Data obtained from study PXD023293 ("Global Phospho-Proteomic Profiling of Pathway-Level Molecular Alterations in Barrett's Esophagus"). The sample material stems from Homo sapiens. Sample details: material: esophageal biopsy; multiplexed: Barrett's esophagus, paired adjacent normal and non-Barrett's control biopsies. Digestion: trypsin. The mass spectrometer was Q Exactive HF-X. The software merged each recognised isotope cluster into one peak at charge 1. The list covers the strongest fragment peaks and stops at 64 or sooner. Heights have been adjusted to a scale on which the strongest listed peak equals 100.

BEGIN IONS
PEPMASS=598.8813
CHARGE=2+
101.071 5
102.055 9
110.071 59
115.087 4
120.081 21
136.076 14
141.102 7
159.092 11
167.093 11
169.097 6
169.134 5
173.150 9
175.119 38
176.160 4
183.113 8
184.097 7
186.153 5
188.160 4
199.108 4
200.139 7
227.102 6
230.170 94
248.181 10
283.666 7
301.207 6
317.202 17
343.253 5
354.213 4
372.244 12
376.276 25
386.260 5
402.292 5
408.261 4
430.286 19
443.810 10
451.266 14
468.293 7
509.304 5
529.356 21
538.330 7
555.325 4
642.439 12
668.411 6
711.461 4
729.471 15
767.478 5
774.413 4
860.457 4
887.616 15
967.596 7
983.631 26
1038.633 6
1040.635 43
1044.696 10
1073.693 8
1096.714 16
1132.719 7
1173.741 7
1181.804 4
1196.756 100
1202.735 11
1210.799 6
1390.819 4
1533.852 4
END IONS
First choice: (tmt)-SLVISPPVR (very strong, 99%)
Modifications: a TMT 6/10/11-plex tag on the N-terminus | Molecular formula: C52[13C]4H98N13[15N]O14 | Calculated monoisotopic mass: 1195.7491 Da | Precursor mass error: -0.9 ppm | Cleavages seen: 6 of 8 | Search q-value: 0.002 | Protein: Bridging integrator 2 (BIN2, Q9UBW5) | Residues: 259-267 | Taxon: Homo sapiens | Observed mass: 1195.748 Da | Stretches of unproven order: P6-V8
Interpreted peaks:
m/z 175.119: y1
m/z 230.170: whole tag
m/z 317.202: b1
m/z 354.213: y3-NH3
m/z 402.292: a2
m/z 430.286: b2
m/z 451.266: y4-NH3
m/z 468.293: y4
m/z 529.356: b3
m/z 555.325: y5
m/z 642.439: b4
m/z 668.411: y6
m/z 711.461: b5-H2O
m/z 729.471: b5
m/z 767.478: y7
m/z 1196.756: parent